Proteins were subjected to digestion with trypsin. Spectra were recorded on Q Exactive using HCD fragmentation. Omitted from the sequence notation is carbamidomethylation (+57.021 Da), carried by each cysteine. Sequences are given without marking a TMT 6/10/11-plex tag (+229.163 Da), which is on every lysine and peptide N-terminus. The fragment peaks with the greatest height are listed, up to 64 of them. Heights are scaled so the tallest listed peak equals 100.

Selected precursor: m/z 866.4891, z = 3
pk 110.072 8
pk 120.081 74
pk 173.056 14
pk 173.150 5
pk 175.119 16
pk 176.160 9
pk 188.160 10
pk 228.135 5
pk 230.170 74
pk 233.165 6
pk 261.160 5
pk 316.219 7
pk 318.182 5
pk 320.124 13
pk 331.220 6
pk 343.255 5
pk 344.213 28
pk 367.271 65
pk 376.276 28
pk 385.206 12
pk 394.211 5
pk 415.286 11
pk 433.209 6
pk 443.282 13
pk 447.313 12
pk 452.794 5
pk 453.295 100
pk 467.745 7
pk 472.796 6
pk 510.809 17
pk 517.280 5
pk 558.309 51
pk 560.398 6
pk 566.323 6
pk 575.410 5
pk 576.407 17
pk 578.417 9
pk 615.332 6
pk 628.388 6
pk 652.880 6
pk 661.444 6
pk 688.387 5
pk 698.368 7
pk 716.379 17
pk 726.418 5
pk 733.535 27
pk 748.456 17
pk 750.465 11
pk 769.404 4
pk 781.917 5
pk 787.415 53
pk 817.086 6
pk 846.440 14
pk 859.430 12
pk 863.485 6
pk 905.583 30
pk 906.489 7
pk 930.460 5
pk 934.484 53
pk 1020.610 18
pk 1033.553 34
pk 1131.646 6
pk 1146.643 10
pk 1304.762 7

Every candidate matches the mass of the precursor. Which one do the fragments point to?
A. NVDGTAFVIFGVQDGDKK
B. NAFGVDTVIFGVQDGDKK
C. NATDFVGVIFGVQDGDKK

Choice A (NVDGTAFVIFGVQDGDKK).

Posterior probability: 99%
Labelled peaks:
376.276 y1
733.535 y2
367.271 y2(2+)
905.583 y4
453.295 y4(2+)
1020.610 y5
510.809 y5(2+)
1304.762 y8
652.880 y8(2+)
726.418 y9(2+)
344.213 b1
443.282 b2
558.309 b3
615.332 b4
716.379 b5
787.415 b6
934.484 b7
1033.553 b8
1146.643 b9
1131.646 y6-17
566.323 y6-17(2+)
698.368 b5-18
769.404 b6-18
316.219 a1
415.286 a2
688.387 a5
906.489 a7
173.056 internal DG
228.135 internal VQ
233.165 internal IF-28
261.160 internal IF
318.182 internal AFV
120.081 Imm-F
230.170 cleaved tag